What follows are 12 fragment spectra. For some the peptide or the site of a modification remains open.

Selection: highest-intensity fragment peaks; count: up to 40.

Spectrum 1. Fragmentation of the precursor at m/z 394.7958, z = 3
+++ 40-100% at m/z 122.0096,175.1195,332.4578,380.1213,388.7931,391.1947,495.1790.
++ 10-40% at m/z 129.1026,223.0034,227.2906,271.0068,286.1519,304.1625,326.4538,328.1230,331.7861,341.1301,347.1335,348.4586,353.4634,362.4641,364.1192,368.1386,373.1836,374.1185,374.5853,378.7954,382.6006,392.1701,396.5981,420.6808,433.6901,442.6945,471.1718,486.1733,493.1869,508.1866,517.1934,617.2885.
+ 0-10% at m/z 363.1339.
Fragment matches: 175.1195 -> y1 +R, 304.1625 -> y2 +E, 391.1947 -> y3 +S, 328.1230 -> y5²⁺ +PE[Cation:Ca], 392.1701 -> y6²⁺ +K, 442.6945 -> y7²⁺ +T, 517.1934 -> y8²⁺ +C[Methylthio], 396.5981 -> b6²⁺, 286.1519 -> y2-H2O, 373.1836 -> y3-H2O, 433.6901 -> y7-H2O²⁺, 508.1866 -> y8-H2O²⁺, 122.0096 -> a1, 271.0068 -> a2, 388.7931 -> precursor-H2O³⁺
Rank 1: C[Methylthio]C[Methylthio]TKPESER with a calcium ion in place of two protons (+37.947 Da) (unlocalised)
Chance of being right: 90%

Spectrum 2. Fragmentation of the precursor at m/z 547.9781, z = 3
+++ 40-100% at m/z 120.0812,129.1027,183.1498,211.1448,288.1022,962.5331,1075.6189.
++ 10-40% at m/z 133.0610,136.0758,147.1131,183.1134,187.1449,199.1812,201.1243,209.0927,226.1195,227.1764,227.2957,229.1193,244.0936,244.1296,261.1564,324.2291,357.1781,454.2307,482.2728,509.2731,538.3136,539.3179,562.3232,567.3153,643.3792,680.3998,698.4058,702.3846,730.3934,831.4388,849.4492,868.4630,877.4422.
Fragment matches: 147.1131 -> y1 +K, 261.1564 -> y2 +N, 562.3232 -> y5 +STL, 849.4492 -> y8 +T[Dehydrated]GF, 962.5331 -> y9 +L, 1075.6189 -> y10 +I, 538.3136 -> y10²⁺, 643.3792 -> y12²⁺ +PI, 229.1193 -> b2 +LD, 357.1781 -> b3 +Q, 454.2307 -> b4 +P, 567.3153 -> b5 +I, 680.3998 -> b6 +I, 129.1027 -> y1-H2O, 244.1296 -> y2-NH3, 831.4388 -> y8-H2O, 698.4058 -> y13-H2O²⁺, 201.1243 -> a2, 539.3179 -> a5, 183.1498 -> internal-PI-CO, 199.1812 -> internal-II-CO, 211.1448 -> internal-PI, 226.1195 -> internal-QP, 227.1764 -> internal-II, 244.0936 -> internal-DQ, 324.2291 -> internal-PII, 120.0812 -> immonium F
Rank 1: LDQPIILT[Dehydrated]GFSTLNK
Chance of being right: 75%

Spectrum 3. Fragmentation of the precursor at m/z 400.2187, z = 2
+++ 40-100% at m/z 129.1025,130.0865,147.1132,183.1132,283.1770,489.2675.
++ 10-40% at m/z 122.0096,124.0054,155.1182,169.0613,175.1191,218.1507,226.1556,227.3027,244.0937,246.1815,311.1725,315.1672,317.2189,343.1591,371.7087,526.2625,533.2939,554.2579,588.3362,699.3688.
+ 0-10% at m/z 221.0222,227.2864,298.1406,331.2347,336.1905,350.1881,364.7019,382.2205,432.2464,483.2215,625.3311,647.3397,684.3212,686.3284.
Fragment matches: 147.1132 -> y1 +K, 246.1815 -> y2 +V, 317.2189 -> y3 +A, 432.2464 -> y4 +D, 489.2675 -> y5 +G, 588.3362 -> y6 +V, 336.1905 -> y7²⁺ +T[Dehydrated], 371.7087 -> y8²⁺ +A, 311.1725 -> b4, 483.2215 -> b6 +GD, 554.2579 -> b7 +A, 129.1025 -> y1-H2O, 130.0865 -> y1-NH3, 283.1770 -> a4, 526.2625 -> a7, 155.1182 -> internal-T[Dehydrated]V-CO, 183.1132 -> internal-T[Dehydrated]V, 244.0937 -> internal-GDA, 343.1591 -> internal-VGDA
Rank 1: GAT[Dehydrated]VGDAVK
Chance of being right: 90%
Error: -0.9 ppm | Share of listed intensity explained: 71%

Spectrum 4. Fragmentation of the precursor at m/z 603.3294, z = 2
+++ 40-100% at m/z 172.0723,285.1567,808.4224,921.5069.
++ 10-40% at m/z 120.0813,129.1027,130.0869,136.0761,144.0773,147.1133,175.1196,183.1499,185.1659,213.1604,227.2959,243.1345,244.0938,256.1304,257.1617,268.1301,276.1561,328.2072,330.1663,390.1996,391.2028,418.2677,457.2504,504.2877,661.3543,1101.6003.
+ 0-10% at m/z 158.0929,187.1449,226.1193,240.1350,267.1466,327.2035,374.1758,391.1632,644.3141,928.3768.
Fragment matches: 147.1133 -> y1 +K, 418.2677 -> y4 +SAL, 661.3543 -> y6 +NE, 808.4224 -> y7 +F, 921.5069 -> y8 +L, 172.0723 -> b2 +NG, 285.1567 -> b3 +I, 129.1027 -> y1-H2O, 130.0869 -> y1-NH3, 267.1466 -> b3-H2O, 268.1301 -> b3-NH3, 144.0773 -> a2, 257.1617 -> a3, 244.0938 -> internal-NE, 391.1632 -> internal-FNE, 120.0813 -> immonium F
Rank 1: NGILFNESALK
Chance of being right: 99%
Error: -0.8 ppm | Share of listed intensity explained: 63%

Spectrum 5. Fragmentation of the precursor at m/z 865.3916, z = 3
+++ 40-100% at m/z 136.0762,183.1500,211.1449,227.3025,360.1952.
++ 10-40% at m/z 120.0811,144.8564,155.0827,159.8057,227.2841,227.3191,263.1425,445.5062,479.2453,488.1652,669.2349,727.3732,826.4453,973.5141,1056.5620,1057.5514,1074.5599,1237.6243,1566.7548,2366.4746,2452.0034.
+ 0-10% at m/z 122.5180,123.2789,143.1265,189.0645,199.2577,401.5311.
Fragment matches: 263.1425 -> y2 +LM, 360.1952 -> y3 +P, 727.3732 -> b6, 826.4453 -> b7 +V, 973.5141 -> b8 +F, 1074.5599 -> b9 +T, 1237.6243 -> b10 +Y, 1566.7548 -> b13 +VDD, 1056.5620 -> b9-H2O, 183.1500 -> internal-PL-CO, 211.1449 -> internal-PL, 669.2349 -> internal-PC[Methylthio]SATY, 120.0811 -> immonium F, 136.0762 -> immonium Y
Rank 1: VVDREQVFTYVDDPC[Methylthio]SATYPLM
Chance of being right: 90%
Error: -0.4 ppm | Share of listed intensity explained: 57%

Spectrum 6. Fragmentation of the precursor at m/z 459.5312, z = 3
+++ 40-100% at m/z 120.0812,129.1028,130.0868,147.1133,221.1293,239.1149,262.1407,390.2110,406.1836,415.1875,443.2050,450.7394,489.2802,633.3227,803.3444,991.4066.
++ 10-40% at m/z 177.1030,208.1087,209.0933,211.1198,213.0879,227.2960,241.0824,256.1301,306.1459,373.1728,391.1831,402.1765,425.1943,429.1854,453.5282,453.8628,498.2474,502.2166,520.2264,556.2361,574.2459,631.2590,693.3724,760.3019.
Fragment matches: 147.1133 -> y1 +K, 262.1407 -> y2 +D, 391.1831 -> y3 +E, 520.2264 -> y4 +E, 803.3444 -> y7 +AT[Dehydrated]E, 402.1765 -> y7²⁺, 991.4066 -> y9 +GM, 239.1149 -> b2 +HT, 443.2050 -> b4 +FG, 574.2459 -> b5 +M, 429.1854 -> b8²⁺ +AT[Dehydrated]E, 129.1028 -> y1-H2O, 130.0868 -> y1-NH3, 373.1728 -> y3-H2O, 502.2166 -> y4-H2O, 631.2590 -> y5-H2O, 425.1943 -> b4-H2O, 556.2361 -> b5-H2O, 211.1198 -> a2, 453.5282 -> precursor-H2O³⁺, 213.0879 -> internal-T[Dehydrated]E, 306.1459 -> internal-TFG, 120.0812 -> immonium F, 453.8628 -> precursor-H2O³⁺ M+1
Rank 1: HTFGMAT[Dehydrated]EEEDK
Chance of being right: 45%
Not ruled out: HTFGMATE[Dehydrated]EEDK, probability 40%

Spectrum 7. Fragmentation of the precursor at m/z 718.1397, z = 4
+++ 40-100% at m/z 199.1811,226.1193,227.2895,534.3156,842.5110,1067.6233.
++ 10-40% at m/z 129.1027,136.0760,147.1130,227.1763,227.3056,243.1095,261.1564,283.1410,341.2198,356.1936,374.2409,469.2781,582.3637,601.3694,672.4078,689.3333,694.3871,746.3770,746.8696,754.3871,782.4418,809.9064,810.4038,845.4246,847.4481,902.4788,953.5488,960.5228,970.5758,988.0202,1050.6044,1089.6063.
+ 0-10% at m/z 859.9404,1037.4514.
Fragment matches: 147.1130 -> y1 +K, 261.1564 -> y2 +N, 374.2409 -> y3 +L, 601.3694 -> y5 +NL, 672.4078 -> y6 +A, 842.5110 -> y8 +GL, 970.5758 -> y9 +Q, 1067.6233 -> y10 +P, 534.3156 -> y10²⁺, 902.4788 -> y17²⁺, 988.0202 -> y19²⁺ +GN, 227.1763 -> b2 +LL, 341.2198 -> b3 +N, 469.2781 -> b4 +Q, 582.3637 -> b5 +L, 782.4418 -> b7 +AE, 129.1027 -> y1-H2O, 953.5488 -> y9-NH3, 1050.6044 -> y10-NH3, 199.1811 -> a2, 226.1193 -> internal-PQ, 243.1095 -> internal-NQ, 283.1410 -> internal-PQG, 356.1936 -> internal-LNQ
Rank 1: LLNQLAEIGNSSDLQALPQGLANLLNK with a sodium ion in place of a proton (+21.982 Da); the site is not settled
Chance of being right: 90%

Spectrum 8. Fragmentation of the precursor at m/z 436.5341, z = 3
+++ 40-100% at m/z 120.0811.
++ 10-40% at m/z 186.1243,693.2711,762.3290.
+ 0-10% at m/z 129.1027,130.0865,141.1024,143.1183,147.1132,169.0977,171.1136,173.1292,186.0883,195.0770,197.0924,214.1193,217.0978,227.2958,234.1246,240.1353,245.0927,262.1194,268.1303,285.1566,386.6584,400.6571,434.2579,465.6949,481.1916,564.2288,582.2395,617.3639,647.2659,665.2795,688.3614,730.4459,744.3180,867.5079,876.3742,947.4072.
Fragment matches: 147.1132 -> y1 +K, 481.1916 -> y4 +GC[Methylthio]Q, 582.2395 -> y5 +T, 665.2795 -> y6 +T[Dehydrated], 762.3290 -> y7 +P, 876.3742 -> y8 +N, 947.4072 -> y9 +A, 262.1194 -> b2 +FN, 129.1027 -> y1-H2O, 130.0865 -> y1-NH3, 564.2288 -> y5-H2O, 647.2659 -> y6-H2O, 744.3180 -> y7-H2O, 465.6949 -> y9-NH3²⁺, 245.0927 -> b2-NH3, 234.1246 -> a2, 143.1183 -> internal-VA-CO, 171.1136 -> internal-VA, 186.0883 -> internal-AN, 186.1243 -> internal-NV-CO, 214.1193 -> internal-NV, 285.1566 -> internal-NVA, 120.0811 -> immonium F
Rank 1: FNVANPT[Dehydrated]TGC[Methylthio]QK
Chance of being right: 80%
Not ruled out: FNVANPTT[Dehydrated]GC[Methylthio]QK, probability 10%

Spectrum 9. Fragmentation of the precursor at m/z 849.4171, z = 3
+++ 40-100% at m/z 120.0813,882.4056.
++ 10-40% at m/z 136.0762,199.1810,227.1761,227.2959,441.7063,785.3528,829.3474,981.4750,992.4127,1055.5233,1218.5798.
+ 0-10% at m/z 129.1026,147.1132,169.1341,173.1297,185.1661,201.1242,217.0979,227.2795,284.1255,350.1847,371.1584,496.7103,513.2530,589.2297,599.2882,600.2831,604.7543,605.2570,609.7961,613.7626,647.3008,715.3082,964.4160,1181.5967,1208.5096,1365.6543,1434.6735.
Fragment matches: 147.1132 -> y1 +K, 599.2882 -> y5, 785.3528 -> y7 +GE, 882.4056 -> y8 +P, 441.7063 -> y8²⁺, 981.4750 -> y9 +V, 1181.5967 -> y11 +SL, 227.1761 -> b2 +IL, 1055.5233 -> b9, 1218.5798 -> b10 +Y, 609.7961 -> b10²⁺, 1365.6543 -> b11 +F, 129.1026 -> y1-H2O, 1434.6735 -> b12-H2O, 199.1810 -> a2, 173.1297 -> internal-SL-CO, 201.1242 -> internal-SL, 284.1255 -> internal-PGE, 350.1847 -> internal-PVH[Oxidation], 371.1584 -> internal-PGES, 589.2297 -> internal-PGESMS, 600.2831 -> internal-PVH[Oxidation]YS, 715.3082 -> internal-PVH[Oxidation]YSD, 120.0813 -> immonium F, 136.0762 -> immonium Y
Rank 1: ILPVH[Oxidation]YSDNYFSLVPGESMSFK
Chance of being right: 30%

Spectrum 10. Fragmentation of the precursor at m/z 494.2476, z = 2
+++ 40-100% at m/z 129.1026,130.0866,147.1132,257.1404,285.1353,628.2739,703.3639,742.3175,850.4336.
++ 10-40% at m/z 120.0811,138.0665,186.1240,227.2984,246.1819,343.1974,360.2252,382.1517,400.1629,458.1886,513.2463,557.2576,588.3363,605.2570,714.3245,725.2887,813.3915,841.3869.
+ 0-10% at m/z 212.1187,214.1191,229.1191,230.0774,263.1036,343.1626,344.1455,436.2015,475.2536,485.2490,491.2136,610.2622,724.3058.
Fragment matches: 147.1132 -> y1 +K, 246.1819 -> y2 +V, 360.2252 -> y3 +N, 475.2536 -> y4 +N[Deamidated], 588.3363 -> y5 +L, 703.3639 -> y6 +D, 850.4336 -> y7 +F, 285.1353 -> b2 +HF, 400.1629 -> b3 +D, 513.2463 -> b4 +L, 628.2739 -> b5 +N[Deamidated], 742.3175 -> b6 +N, 841.3869 -> b7 +V, 129.1026 -> y1-H2O, 130.0866 -> y1-NH3, 343.1974 -> y3-NH3, 382.1517 -> b3-H2O, 610.2622 -> b5-H2O, 724.3058 -> b6-H2O, 725.2887 -> b6-NH3, 257.1404 -> a2, 714.3245 -> a6, 813.3915 -> a7, 485.2490 -> precursor-H2O²⁺, 186.1240 -> internal-NV-CO, 214.1191 -> internal-NV, 229.1191 -> internal-DL, 230.0774 -> internal-N[Deamidated]N, 263.1036 -> internal-FD, 343.1626 -> internal-LN[Deamidated]N, 344.1455 -> internal-DLN[Deamidated], 458.1886 -> internal-DLN[Deamidated]N, 491.2136 -> internal-FDLN[Deamidated], 120.0811 -> immonium F
Rank 1: HFDLN[Deamidated]NVK
Chance of being right: 99%
Error: -1.5 ppm | Share of listed intensity explained: 93%

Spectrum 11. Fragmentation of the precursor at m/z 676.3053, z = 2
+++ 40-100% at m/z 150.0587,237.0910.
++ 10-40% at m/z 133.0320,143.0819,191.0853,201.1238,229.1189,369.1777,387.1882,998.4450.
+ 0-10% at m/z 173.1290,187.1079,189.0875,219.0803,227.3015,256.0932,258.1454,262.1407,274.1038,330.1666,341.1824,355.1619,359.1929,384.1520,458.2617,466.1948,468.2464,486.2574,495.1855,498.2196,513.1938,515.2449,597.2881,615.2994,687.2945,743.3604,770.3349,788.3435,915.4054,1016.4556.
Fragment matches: 150.0587 -> y1 +M, 237.0910 -> y2 +S, 229.1189 -> b2 +VE, 330.1666 -> b3 +T, 387.1882 -> b4 +G, 486.2574 -> b5 +V, 615.2994 -> b6 +E, 743.3604 -> b7 +Q, 915.4054 -> b9 +GD, 1016.4556 -> b10 +T, 219.0803 -> y2-H2O, 369.1777 -> b4-H2O, 468.2464 -> b5-H2O, 597.2881 -> b6-H2O, 998.4450 -> b10-H2O, 201.1238 -> a2, 359.1929 -> a4, 458.2617 -> a5, 187.1079 -> internal-VS, 256.0932 -> internal-GDT-H2O, 258.1454 -> internal-TGV, 274.1038 -> internal-GDT
Rank 1: VETGVEQGDTVSM
Chance of being right: 99%
Error: -0.9 ppm | Share of listed intensity explained: 76%

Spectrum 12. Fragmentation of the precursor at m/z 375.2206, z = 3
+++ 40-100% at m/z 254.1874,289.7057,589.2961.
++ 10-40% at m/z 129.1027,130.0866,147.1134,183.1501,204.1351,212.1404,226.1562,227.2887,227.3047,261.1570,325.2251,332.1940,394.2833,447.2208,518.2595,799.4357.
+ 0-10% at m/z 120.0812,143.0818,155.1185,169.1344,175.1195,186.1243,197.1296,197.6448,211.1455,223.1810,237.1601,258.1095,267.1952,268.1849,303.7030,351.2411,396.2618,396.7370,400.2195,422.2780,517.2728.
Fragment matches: 147.1134 -> y1 +K, 204.1351 -> y2 +G, 261.1570 -> y3 +G, 332.1940 -> y4 +A, 447.2208 -> y5 +D, 518.2595 -> y6 +A, 589.2961 -> y7 +A, 799.4357 -> y9 +PI, 400.2195 -> y9²⁺, 197.1296 -> b2 +[Delta:H(2)C(2)]-LG, 325.2251 -> b3 +K, 422.2780 -> b4 +P, 268.1849 -> b5²⁺ +I, 303.7030 -> b6²⁺ +A, 396.7370 -> b8²⁺ +AD, 129.1027 -> y1-H2O, 130.0866 -> y1-NH3, 186.1243 -> y2-H2O, 169.1344 -> a2, 394.2833 -> a4, 143.0818 -> internal-AA, 183.1501 -> internal-PI-CO, 211.1455 -> internal-PI, 226.1562 -> internal-KP, 258.1095 -> internal-AAD, 396.2618 -> internal-GKPI
Rank 1: [Delta:H(2)C(2)]-LGKPIAADAGGK
Chance of being right: 85%
Error: +0.2 ppm | Share of listed intensity explained: 64%

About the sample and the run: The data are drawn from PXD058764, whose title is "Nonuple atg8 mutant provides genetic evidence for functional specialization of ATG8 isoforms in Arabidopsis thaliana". Sample: Arabidopsis thaliana. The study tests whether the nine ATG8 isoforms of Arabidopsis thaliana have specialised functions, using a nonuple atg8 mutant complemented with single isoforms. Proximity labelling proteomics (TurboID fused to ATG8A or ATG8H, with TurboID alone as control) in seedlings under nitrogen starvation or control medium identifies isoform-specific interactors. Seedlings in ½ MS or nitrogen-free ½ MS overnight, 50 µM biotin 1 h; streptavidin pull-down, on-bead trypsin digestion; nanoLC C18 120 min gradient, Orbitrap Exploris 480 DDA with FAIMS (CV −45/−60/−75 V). Sample conditions: strain: Col-0; material: seedlings, 7-day-old; extract: streptavidin pull-down of biotinylated proteins, on-bead trypsin digest. The peptides result from digestion with trypsin. The instrument was Orbitrap Exploris 480, and the fragmentation method was HCD.